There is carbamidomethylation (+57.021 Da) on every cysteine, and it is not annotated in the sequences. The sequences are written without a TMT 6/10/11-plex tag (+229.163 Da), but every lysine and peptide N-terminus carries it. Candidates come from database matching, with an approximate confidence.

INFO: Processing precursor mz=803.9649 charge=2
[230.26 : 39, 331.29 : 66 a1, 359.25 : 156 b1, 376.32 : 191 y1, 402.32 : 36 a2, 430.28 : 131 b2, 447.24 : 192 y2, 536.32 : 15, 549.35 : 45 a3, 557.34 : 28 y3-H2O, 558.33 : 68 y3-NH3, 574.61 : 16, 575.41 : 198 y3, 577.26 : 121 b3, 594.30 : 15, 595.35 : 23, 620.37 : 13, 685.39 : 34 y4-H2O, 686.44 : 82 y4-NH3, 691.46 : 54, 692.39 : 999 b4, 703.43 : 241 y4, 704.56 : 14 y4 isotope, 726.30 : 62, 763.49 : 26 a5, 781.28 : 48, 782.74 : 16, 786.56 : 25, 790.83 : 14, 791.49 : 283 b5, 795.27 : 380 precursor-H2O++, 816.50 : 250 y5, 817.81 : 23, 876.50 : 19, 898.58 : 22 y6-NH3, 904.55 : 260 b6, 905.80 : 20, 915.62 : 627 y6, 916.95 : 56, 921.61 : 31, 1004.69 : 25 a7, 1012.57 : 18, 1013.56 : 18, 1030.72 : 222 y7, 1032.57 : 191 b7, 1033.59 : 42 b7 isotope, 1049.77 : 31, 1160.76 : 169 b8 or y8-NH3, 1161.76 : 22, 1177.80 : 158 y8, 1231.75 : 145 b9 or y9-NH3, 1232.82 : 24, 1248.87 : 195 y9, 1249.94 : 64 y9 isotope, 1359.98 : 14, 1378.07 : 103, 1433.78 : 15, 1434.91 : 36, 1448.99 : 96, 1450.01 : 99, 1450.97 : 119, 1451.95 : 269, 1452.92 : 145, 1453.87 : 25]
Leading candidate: EAFDVLQQAK - almost certain
Modified residues: only the fixed ones
Calculated mass: 1605.9132 Da
Precursor error: +1.3 ppm
Backbone bonds with an ion: 9 of 9
From protein: Polyadenylate-binding protein (PAPYR_3454, A0ABQ8UML7)
Residues: 1089-1098
Organism: Paratrimastix pyriformis
Residues whose order the peaks leave open: none

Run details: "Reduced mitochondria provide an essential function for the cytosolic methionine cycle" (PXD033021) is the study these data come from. The sample originates from Paratrimastix pyriformis. Experimental condition: material: cells; tmt channels: differential centrifugation subcellular fractions (LOPIT). The peptides come from proteins digested with trypsin. Instrument: Orbitrap Fusion, CID. Low-resolution MS/MS; allow 0.5 m/z on fragment masses.